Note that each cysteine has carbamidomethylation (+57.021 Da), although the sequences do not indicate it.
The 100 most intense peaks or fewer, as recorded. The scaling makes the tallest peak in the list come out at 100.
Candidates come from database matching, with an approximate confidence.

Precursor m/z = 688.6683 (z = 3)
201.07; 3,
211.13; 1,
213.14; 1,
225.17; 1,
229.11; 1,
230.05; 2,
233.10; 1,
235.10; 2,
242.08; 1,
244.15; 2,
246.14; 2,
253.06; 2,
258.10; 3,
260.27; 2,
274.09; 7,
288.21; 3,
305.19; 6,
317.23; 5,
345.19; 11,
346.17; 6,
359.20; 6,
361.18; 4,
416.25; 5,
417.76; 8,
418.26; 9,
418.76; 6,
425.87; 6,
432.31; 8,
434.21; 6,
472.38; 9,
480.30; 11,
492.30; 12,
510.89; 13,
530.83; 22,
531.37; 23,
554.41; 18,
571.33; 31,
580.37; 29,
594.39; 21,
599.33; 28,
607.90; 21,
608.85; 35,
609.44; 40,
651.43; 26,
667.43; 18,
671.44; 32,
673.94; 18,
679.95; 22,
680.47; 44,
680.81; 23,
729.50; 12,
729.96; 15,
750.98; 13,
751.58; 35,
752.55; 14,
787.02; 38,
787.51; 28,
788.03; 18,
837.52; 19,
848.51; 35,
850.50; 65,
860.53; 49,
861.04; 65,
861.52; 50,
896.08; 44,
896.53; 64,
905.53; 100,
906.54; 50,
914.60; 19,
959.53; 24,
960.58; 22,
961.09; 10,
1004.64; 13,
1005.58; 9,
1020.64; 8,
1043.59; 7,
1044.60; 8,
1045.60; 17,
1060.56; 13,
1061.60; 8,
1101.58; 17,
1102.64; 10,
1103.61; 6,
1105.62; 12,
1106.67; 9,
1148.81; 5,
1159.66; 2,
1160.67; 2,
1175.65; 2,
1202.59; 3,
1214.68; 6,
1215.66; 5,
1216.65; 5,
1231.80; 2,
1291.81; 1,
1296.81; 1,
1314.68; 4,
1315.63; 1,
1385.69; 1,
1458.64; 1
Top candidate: SGEAFDRPVTVGYMYMLK, probability 99%
PTMs: none
Calculated mass: 2062.9856 Da
Error: -1.2 ppm
Backbone bonds with an ion: 12 of 17
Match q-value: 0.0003
Precursor neutral mass: 2062.983 Da
Order taken from the database: S1-E3, P8-V9, Y13-M14, L17-K18
Explained peaks:
260.27  y2
274.09  b3
317.23  a4
345.19  b4
480.30  b9 2+
492.30  b5
530.83  b10 2+
554.41  y4
571.33  b11-H2O 2+
580.37  b11 2+
608.85  b12 2+
651.43  y11 2+
667.43  y5-H2O
729.50  y12 2+
787.02  y13 2+
837.52  b15 2+
848.51  y6
860.53  b8 or y14 2+
896.08  y15 2+
905.53  y7
906.54  y7 isotope
959.53  b9 or b17 2+
1004.64  y8
1005.58  y8 isotope
1043.59  b10-NH3
1060.56  b10
1061.60  b10 isotope
1105.62  y9
1106.67  y9 isotope
1159.66  b11
1216.65  b12

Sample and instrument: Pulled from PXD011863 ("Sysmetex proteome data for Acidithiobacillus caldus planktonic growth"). The sample derives from Acidithiobacillus caldus. Sample conditions: material: planktonic cells. Enzyme used for proteolysis: trypsin. MS used: LTQ Orbitrap Elite. Low-resolution MS/MS; allow 0.5 m/z on fragment masses.